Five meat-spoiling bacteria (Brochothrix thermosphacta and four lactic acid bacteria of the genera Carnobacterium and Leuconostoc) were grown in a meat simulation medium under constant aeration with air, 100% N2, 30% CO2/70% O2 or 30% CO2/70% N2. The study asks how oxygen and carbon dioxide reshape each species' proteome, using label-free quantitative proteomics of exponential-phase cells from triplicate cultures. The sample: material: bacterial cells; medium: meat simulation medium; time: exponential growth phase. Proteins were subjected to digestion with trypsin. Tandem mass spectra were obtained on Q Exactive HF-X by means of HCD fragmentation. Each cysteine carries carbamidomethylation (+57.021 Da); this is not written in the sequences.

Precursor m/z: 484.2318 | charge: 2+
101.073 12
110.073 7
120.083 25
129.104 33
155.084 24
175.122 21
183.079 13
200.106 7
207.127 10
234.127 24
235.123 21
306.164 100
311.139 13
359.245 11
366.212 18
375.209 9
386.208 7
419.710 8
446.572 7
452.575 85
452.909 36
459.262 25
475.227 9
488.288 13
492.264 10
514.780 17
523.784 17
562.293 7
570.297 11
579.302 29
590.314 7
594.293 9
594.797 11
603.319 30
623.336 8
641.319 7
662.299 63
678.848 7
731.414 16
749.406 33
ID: ERFNDMR
Assignment confidence: likely, 75%
Measured neutral mass: 966.449 Da
Peak labels: immonium F at 120.083, y1 at 175.122, y2 at 306.164, y6 2+ at 419.710, precursor-H2O 2+ at 475.227, b5 at 662.299